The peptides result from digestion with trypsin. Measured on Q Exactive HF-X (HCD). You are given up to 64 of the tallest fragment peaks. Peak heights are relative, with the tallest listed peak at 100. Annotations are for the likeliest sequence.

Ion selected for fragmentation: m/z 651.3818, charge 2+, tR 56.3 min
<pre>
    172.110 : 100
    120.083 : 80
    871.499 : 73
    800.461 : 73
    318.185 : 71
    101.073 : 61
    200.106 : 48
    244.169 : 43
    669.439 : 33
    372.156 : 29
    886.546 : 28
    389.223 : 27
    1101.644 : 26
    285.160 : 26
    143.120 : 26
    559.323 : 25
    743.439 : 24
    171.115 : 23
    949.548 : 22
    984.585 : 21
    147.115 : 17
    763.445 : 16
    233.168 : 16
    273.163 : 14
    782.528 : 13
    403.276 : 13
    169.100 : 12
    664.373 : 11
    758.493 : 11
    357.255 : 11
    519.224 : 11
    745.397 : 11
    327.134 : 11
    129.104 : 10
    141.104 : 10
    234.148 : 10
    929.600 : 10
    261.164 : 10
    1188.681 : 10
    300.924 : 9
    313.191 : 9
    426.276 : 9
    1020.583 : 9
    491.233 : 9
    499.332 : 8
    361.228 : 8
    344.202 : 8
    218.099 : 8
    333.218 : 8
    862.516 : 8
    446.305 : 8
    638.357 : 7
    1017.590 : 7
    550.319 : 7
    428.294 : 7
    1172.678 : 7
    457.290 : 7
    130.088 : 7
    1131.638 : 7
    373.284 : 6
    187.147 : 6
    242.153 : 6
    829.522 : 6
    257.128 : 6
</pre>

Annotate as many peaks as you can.
| m/z | ion |
|---|---|
| 147.12 | y1 +K |
| 234.15 | y2 +S |
| 333.22 | y3 +V |
| 446.31 | y4 +L |
| 743.44 | y7 +PAE |
| 800.46 | y8 +G |
| 871.50 | y9 +A |
| 984.59 | y10 +L |
| 1188.68 | y12 +GF |
| 171.12 | b2 +IG |
| 318.19 | b3 +F |
| 129.10 | y1-H2O |
| 130.09 | y1-NH3 |
| 428.29 | y4-H2O |
| 143.12 | a2 |
| 242.15 | internal-LAG |
| 389.22 | internal-GFLA |
| 120.08 | immonium F |

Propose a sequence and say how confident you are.
IGFLAGPAELVSK
Estimated confidence: fairly confident
Alternative assignments: n/a
Probably mixed in: GINMGAANSILIK (2+, m/z 651.37): b3 285.16, y3 373.28, y8 829.52, y9 886.55, y10 1017.59, y11 1131.64